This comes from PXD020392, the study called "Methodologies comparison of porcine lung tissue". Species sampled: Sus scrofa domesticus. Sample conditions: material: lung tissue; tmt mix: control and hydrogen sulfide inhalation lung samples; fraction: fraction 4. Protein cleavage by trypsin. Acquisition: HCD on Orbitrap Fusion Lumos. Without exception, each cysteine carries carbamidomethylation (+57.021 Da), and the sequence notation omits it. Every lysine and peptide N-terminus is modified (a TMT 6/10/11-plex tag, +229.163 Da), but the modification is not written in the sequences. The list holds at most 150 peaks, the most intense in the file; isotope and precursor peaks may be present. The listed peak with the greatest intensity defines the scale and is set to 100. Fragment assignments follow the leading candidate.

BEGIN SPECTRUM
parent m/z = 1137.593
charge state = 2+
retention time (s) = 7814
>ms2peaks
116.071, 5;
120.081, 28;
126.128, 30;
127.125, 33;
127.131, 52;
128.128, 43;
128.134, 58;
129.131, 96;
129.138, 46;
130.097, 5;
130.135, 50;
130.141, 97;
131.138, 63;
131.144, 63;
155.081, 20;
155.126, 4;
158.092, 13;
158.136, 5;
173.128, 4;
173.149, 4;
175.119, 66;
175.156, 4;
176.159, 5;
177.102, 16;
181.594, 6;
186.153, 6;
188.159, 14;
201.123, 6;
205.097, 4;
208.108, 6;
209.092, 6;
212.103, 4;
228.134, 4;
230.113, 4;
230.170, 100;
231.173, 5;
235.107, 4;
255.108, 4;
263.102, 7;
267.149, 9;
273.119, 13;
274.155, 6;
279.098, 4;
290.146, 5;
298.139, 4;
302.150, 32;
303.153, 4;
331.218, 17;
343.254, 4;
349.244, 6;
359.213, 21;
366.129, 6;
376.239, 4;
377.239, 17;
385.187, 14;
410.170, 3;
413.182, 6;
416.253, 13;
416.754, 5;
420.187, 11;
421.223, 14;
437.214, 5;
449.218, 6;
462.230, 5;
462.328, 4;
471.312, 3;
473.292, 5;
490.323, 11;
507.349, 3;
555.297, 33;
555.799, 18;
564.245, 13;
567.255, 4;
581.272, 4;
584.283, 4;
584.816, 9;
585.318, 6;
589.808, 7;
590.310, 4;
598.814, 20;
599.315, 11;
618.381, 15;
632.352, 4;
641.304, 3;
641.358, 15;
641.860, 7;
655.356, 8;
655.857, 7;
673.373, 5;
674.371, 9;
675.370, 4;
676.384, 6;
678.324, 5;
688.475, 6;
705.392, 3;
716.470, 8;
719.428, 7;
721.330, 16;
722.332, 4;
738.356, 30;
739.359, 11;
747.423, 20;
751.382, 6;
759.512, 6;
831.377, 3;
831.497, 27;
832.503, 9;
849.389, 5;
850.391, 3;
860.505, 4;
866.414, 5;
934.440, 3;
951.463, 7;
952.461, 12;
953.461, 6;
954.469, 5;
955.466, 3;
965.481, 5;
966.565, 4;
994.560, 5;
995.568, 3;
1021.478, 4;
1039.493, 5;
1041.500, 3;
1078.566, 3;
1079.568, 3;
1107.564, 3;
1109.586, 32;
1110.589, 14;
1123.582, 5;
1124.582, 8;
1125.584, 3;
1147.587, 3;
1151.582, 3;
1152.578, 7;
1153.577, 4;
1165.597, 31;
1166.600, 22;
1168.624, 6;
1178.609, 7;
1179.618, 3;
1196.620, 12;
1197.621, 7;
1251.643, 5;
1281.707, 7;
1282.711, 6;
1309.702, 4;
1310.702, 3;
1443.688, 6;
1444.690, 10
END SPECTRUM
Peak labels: 120.081 [imm. F]; 126.128 [reporter]; 127.125 [reporter]; 127.131 [reporter]; 128.128 [reporter]; 128.134 [reporter]; 129.131 [reporter]; 129.138 [reporter]; 130.135 [reporter]; 130.141 [reporter]; 131.138 [reporter]; 131.144 [reporter]; 158.092 [y1-NH3]; 175.119 [y1]; 230.170 [cleaved tag]; 231.173 [cleaved tag 13C]; 273.119 [y2-NH3]; 290.146 [y2]; 302.150 [int(PGF)]; 303.153 [int(PGF) 13C]; 331.218 [a1]; 359.213 [b1]; 366.129 [int(YDS)]; 410.170 [int(FFD)]; 420.187 [y3-NH3]; 437.214 [y3]; 449.218 [int(PGFF)]; 564.245 [int(PGFFD)]; 567.255 [y4-NH3]; 584.283 [y4]; 641.304 [y5]; 655.356 [b7++]; 655.857 [b7++ 13C]; 688.475 [a2]; 716.470 [b2]; 721.330 [y6-NH3]; 722.332 [y6-NH3 13C]; 738.356 [y6]; 739.359 [y6 13C]; 751.382 [int(KDYD)]; 831.497 [b3]; 832.503 [b3 13C]; 849.389 [y7-NH3]; 850.391 [y7-NH3 13C]; 866.414 [y7]; 965.481 [y8]; 966.565 [a4]; 994.560 [b4]; 995.568 [b4 13C]; 1078.566 [y9]; 1079.568 [y9 13C]; 1109.586 [b5]; 1110.589 [b5 13C]; 1147.587 [y10-H2O]; 1165.597 [y10]; 1166.600 [y10 13C]; 1168.624 [a6]; 1178.609 [b6-H2O]; 1179.618 [b6-H2O 13C]; 1196.620 [b6]; 1197.621 [b6 13C]; 1281.707 [a7]; 1282.711 [a7 13C]; 1309.702 [b7]; 1310.702 [b7 13C]; 1443.688 [y12]
Possible identities:
1) EKDYDSLVQPGFFDR	confident, 99%
Calculated monoisotopic mass: 2273.1734 Da
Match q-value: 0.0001
Neutral mass: 2273.171 Da
Stretches of unproven order: none